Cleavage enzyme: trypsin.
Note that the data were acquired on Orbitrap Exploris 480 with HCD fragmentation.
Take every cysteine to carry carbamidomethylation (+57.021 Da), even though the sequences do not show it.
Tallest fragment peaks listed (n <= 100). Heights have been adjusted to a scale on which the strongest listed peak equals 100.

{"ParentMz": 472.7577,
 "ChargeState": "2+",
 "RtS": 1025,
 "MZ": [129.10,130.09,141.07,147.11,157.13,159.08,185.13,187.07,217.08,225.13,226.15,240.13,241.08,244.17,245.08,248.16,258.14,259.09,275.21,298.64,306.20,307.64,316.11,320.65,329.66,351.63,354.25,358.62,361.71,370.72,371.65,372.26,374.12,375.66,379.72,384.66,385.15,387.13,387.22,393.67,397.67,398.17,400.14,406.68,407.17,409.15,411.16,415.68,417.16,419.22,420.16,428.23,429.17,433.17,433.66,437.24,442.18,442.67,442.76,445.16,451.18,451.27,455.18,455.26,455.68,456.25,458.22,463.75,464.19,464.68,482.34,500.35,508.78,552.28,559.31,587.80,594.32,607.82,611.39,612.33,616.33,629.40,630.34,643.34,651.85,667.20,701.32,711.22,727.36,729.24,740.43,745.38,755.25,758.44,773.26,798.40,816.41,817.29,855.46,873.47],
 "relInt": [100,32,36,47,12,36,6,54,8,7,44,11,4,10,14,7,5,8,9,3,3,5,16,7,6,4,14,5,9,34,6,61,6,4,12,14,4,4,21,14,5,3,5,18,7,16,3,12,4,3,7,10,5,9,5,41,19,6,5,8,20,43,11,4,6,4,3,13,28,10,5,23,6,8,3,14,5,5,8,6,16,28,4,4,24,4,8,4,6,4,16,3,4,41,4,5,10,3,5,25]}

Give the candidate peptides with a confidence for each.
ADEEKPKK, very strong

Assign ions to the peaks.
129.10,y1-H2O
372.26,y3
187.07,b2
147.11,y1
437.24,y7^2+
758.44,y6
159.08,a2
370.72,y6-H2O^2+
130.09,y1-NH3
629.40,y5
873.47,y7
500.35,y4
316.11,b3
740.43,y6-H2O
354.25,y3-H2O
463.75,precursor-H2O^2+
379.72,y6^2+
428.23,y7-H2O^2+
275.21,y2
445.16,b4
611.39,y5-H2O
374.12,internal-DEE
798.40,b7
855.46,y7-H2O
482.34,y4-H2O
417.16,a4
306.20,y5-H2O^2+

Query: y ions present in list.
y1, y2, y3, y4, y5, y6 and y7.